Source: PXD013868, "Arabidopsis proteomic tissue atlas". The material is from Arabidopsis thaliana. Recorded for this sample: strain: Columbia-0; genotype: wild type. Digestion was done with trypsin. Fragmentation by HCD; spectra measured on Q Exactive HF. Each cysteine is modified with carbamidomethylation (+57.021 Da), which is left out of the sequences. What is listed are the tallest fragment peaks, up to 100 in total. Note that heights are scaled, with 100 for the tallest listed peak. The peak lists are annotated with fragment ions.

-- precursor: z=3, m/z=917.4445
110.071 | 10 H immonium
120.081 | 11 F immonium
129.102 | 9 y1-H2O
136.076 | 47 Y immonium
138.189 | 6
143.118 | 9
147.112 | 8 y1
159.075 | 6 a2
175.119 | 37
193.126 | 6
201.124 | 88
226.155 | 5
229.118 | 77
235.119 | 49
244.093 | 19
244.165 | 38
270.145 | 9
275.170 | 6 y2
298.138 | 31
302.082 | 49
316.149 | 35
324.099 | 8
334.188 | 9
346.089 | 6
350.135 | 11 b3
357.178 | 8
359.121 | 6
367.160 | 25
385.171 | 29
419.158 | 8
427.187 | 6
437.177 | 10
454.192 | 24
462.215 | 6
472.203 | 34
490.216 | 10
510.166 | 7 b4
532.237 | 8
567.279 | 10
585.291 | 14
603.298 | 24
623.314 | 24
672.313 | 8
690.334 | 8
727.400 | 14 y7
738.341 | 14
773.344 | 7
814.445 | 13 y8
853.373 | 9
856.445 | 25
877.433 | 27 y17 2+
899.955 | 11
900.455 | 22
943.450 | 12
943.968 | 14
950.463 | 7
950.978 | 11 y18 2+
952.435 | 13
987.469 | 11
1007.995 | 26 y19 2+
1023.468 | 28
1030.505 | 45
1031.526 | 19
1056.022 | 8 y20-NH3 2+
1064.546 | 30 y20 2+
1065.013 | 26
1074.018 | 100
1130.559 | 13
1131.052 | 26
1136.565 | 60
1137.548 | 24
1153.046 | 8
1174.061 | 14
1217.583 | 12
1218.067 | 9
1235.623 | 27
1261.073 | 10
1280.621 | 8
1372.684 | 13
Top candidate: DAYCLLNFGDSITTDHISPAGNIQK
Confidence: strong
Mods: only the fixed ones | Molecular formula: C119H184N32O41S | Intensity explained: 15% | Cleavages seen: 10 of 24 | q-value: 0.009 | Order taken from the database: D1-Y3, G9-I17, P19-I23
Probable co-eluting peptide: DLSSSLSSSSSPELHVLAVDDSFVDR/3 at m/z 917.11, with y1 175.12, b2 229.12, b3 316.15, b5 490.22, b6 603.30, y5 623.31, b7 690.33, y6 738.34, y7 853.37, y8 952.44, y9 1023.47, y10 1136.57, y11 1235.62, y12 1372.68